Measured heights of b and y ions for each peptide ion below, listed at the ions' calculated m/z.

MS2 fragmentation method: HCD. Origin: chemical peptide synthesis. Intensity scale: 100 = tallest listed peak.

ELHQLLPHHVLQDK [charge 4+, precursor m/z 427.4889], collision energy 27
```
147.113/5 "y1+"
262.140/6 "y2+"
301.679/1 "y5++"
311.171/1 "b5++"
325.179/10 "y8+++"
370.208/8 "y6++"
380.193/2 "b3+"
390.198/5 "y3+"
438.738/31 "y7++"
443.254/1 "y11+++"
487.264/100 "y8++"
488.941/6 "y12+++"
503.282/13 "y4+"
508.251/6 "b4+"
526.635/2 "y13+++"
543.806/2 "y9++"
553.299/1 "b9++"
600.348/1 "y10++"
602.351/12 "y5+"
621.336/13 "b5+"
664.378/1 "y11++"
734.420/1 "b6+"
739.410/34 "y6+"
876.469/3 "y7+"
968.531/1 "b8+"
```

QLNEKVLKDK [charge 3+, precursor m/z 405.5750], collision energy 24
```
147.113/26 "y1+"
195.621/1 "y3++"
242.150/6 "b2+"
252.163/8 "y4++"
262.140/20 "y2+"
301.697/20 "y5++"
307.169/1 "b5++"
356.193/1 "b3+"
356.703/1 "b6++"
365.745/22 "y6++"
390.235/31 "y3+"
430.266/15 "y7++"
477.293/2 "b8++"
485.235/3 "b4+"
487.287/100 "y8++"
503.319/57 "y4+"
534.806/35 "b9++"
543.830/46 "y9++"
602.387/30 "y5+"
613.330/2 "b5+"
712.399/1 "b6+"
730.482/5 "y6+"
825.483/1 "b7+"
859.525/1 "y7+"
```

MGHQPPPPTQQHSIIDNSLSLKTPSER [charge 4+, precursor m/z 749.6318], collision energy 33
```
175.119/23 "y1+"
324.650/4 "b6++"
326.128/92 "b3+"
359.198/7 "y6++"
373.176/5 "b7++"
454.187/100 "b4+"
459.256/8 "y8++"
488.246/45 "y4+"
515.798/4 "y9++"
551.240/8 "b5+"
589.294/52 "y5+"
616.336/13 "y11++"
642.341/4 "y17+++"
673.849/6 "y12++"
717.389/45 "y6+"
730.391/6 "y13++"
751.061/9 "y20+++"
760.379/6 "b21+++"
783.412/40 "y21+++"
815.763/28 "y22+++"
825.414/5 "b15++"
830.449/32 "y15++"
830.473/32 "y7+"
848.114/59 "y23+++"
898.979/9 "y16++"
917.505/45 "y8+"
943.445/5 "b9+"
983.465/6 "b18++"
1030.589/8 "y9+"
1077.561/4 "y19++"
1126.088/7 "y20++"
1174.614/25 "y21++"
1223.140/6 "y22++"
1231.664/9 "y11+"
1346.679/11 "b25++"
1346.691/11 "y12+"
1459.775/9 "y13+"
```

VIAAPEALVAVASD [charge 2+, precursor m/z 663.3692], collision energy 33
```
134.045/34 "y1+"
213.160/69 "b2+"
221.077/100 "y2+"
284.197/61 "b3+"
292.114/31 "y3+"
355.234/24 "b4+"
581.329/51 "b6+"
652.366/63 "b7+"
765.451/37 "b8+"
864.519/24 "b9+"
935.556/24 "b10+"
```

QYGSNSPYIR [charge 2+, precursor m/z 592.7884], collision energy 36
```
175.119/58 "y1+"
288.203/5 "y2+"
451.266/5 "y3+"
548.319/57 "y4+"
635.351/35 "y5+"
749.394/25 "y6+"
836.426/18 "y7+"
893.448/100 "y8+"
1056.511/20 "y9+"
```